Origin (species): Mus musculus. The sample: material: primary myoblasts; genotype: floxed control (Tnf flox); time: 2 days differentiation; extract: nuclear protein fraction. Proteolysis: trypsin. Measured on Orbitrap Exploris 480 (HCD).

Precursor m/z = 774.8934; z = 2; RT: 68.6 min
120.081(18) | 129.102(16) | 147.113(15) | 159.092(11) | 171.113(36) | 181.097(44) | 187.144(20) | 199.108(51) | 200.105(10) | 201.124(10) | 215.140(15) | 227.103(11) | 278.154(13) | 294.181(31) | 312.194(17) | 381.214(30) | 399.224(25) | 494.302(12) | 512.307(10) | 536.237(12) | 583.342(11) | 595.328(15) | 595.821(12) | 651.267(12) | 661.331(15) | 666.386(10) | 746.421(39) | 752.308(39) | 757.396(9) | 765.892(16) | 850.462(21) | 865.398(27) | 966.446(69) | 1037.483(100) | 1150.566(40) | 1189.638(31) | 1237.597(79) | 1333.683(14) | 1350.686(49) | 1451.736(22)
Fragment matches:
  129.102 y1-18
  147.113 y1
  171.113 a2
  181.097 b2-18
  187.144 TL-28 internal
  199.108 b2
  201.124 LS internal
  215.140 TL internal
  278.154 y2
  294.181 b3-18
  312.194 b3
  381.214 b4-18
  399.224 b4
  494.302 b5-18
  512.307 b5
  536.237 y4
  583.342 b6
  651.267 y5
  666.386 b7-18
  752.308 y6
  765.892 prec-18^2
  865.398 y7
  966.446 y8
  1037.483 y9
  1150.566 y10
  1237.597 y11
  1350.686 y12
  1451.736 y13
Interpretation: PTLSLATITDEEMK
Match confidence: confident
Other candidates: none
Modifications: none
Formula: C66H113N15O25S
Monoisotopic mass: 1547.7753 Da
Error: -2.0 ppm
Matched intensity: 80%
Bond coverage: 12 of 13
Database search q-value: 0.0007
Organism: Mus musculus
Measured neutral mass: 1547.772 Da